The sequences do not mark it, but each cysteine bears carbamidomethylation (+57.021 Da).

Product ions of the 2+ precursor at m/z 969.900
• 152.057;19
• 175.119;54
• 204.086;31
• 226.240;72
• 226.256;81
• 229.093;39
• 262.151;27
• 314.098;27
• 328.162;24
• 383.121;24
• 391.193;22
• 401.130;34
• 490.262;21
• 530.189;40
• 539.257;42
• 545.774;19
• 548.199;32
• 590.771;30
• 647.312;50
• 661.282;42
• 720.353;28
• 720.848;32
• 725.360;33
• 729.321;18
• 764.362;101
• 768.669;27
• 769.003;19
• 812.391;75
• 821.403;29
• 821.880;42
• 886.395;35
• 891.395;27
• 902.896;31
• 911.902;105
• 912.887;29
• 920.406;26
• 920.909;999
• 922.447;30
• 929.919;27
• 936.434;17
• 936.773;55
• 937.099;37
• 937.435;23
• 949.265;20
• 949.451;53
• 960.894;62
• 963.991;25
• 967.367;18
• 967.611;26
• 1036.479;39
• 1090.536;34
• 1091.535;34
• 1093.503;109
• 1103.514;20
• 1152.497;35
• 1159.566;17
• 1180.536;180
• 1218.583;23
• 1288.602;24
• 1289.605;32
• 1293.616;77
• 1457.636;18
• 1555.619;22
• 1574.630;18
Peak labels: 175.119 -> y1 +R; 262.151 -> y2 +S; 539.257 -> y4 +NY; 725.360 -> y6 +SV; 812.391 -> y7 +S; 949.451 -> y8 +H; 1036.479 -> y9 +S; 1093.503 -> y10 +G; 1180.536 -> y11 +S; 590.771 -> y11^2; 1293.616 -> y12 +L; 647.312 -> y12^2; 720.848 -> y13^2 +F; 764.362 -> y14^2 +S; 821.880 -> y15^2 +D; 886.395 -> y16^2 +E; 314.098 -> b3-H3PO4; 401.130 -> b4-H3PO4; 548.199 -> b5-H3PO4; 661.282 -> b6-H3PO4; 920.909 -> precursor-H3PO4^2; 960.894 -> precursor-H2O^2
Assignment: S[Phospho]EDSFLSGSHSSVNYSR
P(correct): 0.99
Competing matches: none found
Modifications: phosphorylation on S1
Molecular formula: C77H116N23O34P
Theoretical neutral mass: 1937.7793 Da
Matched intensity: 63%
Bonds covered: 14 of 16

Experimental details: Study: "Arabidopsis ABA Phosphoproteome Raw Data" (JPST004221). Species of origin: Arabidopsis thaliana. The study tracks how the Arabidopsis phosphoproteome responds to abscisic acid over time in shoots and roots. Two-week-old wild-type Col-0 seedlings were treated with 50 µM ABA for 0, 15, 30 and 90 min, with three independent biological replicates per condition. Sample conditions: strain: Col-0; genotype: wild type; material: shoot; treatment: abscisic acid (ABA); dose: 50 µM; time: 90 min; extract: phosphopeptide enrichment (HAMMOC). The proteins underwent trypsin digestion. The peptide ions were fragmented by HCD; the mass spectrometer was Q Exactive.